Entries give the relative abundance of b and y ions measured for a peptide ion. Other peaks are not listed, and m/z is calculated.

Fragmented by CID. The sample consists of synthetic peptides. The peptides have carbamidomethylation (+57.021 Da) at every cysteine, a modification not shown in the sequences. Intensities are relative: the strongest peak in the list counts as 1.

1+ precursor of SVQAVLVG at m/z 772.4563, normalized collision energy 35
[386.203,0.02] (b4+)
[485.272,0.10] (b5+)
[586.356,0.01] (y6+)
[598.356,0.31] (b6+)
[697.424,1.00] (b7+)

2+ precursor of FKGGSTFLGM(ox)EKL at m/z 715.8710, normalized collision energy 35
[260.197,0.03] (y2+)
[276.171,0.18] (b2+)
[333.192,0.02] (b3+)
[389.239,0.03] (y3+)
[390.214,0.02] (b4+)
[448.237,0.01] (b9++)
[477.246,0.03] (b5+)
[521.755,0.01] (b10++)
[536.275,0.04] (y4+)
[578.293,0.07] (b6+)
[586.276,0.03] (b11++)
[593.296,0.26] (y5+)
[642.337,0.35] (y12++)
[650.324,0.41] (b12++)
[706.380,0.35] (y6+)
[725.362,0.06] (b7+)
[838.446,0.28] (b8+)
[853.449,0.11] (y7+)
[895.467,0.06] (b9+)
[954.496,0.09] (y8+)
[1041.529,0.06] (y9+)
[1042.503,0.12] (b10+)
[1098.550,0.10] (y10+)
[1155.571,1.00] (y11+)
[1171.545,0.20] (b11+)

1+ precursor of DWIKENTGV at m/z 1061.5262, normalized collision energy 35
[302.114,0.10] (b2+)
[415.198,0.31] (b3+)
[519.241,0.02] (y5+)
[543.293,0.11] (b4+)
[647.336,1.00] (y6+)
[672.335,0.90] (b5+)
[760.420,0.54] (y7+)
[786.378,0.61] (b6+)
[887.426,0.61] (b7+)
[944.447,0.29] (b8+)
[946.499,1.00] (y8+)

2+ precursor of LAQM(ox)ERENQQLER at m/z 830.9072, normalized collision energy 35
[304.162,0.05] (y2+)
[373.187,0.03] (b6++)
[417.246,0.14] (y3+)
[494.729,0.16] (b8++)
[536.778,1.00] (y8++)
[545.304,0.11] (y4+)
[558.759,0.11] (b9++)
[589.265,0.08] (b5+)
[601.300,0.14] (y9++)
[622.788,0.08] (b10++)
[673.363,0.11] (y5+)
[674.817,0.08] (y10++)
[679.330,0.08] (b11++)
[738.847,0.16] (y11++)
[743.851,0.05] (b12++)
[745.366,0.08] (b6+)
[774.365,0.08] (y12++)
[787.406,0.65] (y6+)
[874.409,0.30] (b7+)
[916.448,0.24] (y7+)
[988.452,0.05] (b8+)
[1072.549,0.16] (y8+)
[1116.510,0.14] (b9+)
[1244.569,0.14] (b10+)
[1357.653,0.05] (b11+)
[1486.695,0.54] (b12+)